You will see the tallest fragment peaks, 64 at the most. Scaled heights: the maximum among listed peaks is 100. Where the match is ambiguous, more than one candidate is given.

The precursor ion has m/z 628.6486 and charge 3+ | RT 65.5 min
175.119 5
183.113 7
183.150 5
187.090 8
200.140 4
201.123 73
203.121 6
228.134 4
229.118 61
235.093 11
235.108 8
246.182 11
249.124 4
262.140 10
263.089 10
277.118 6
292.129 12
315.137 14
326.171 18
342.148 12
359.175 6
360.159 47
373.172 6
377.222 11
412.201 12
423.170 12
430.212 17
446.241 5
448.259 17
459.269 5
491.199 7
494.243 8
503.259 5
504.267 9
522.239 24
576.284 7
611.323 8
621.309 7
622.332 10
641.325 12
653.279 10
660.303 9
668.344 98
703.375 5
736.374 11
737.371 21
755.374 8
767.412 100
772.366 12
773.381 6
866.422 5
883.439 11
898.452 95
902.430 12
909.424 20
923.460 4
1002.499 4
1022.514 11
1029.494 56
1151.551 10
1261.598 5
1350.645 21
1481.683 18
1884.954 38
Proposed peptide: KDGIMDLEVFNYNAVR (0.90)
Calculated monoisotopic mass: 1882.9247 Da; Mass error: -0.4 ppm; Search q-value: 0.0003; Measured neutral mass: 1882.924 Da
Peak identities: 902.430 = b8; 736.374 = y6; 883.439 = y7; 622.332 = y5; 660.303 = b6; 755.374 = b7-H2O; 773.381 = b7; 866.422 = y7-NH3; 175.119 = y1; 459.269 = y4
Likely co-fragmented peptide: QVMAPLDFEMAQELHMHLEDK/4 at m/z 628.80, with 228.134 = b2; 262.140 = y2; 359.175 = b3; 430.212 = b4; 504.267 = y4; 641.325 = y5; 772.366 = y6; 909.424 = y7; 1022.514 = y8; 1151.551 = y9; 1350.645 = y11; 1481.683 = y12

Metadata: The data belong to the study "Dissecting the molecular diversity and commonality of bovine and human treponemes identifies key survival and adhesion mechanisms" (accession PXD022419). Proteins were cut into peptides with trypsin. Instrument | Q Exactive.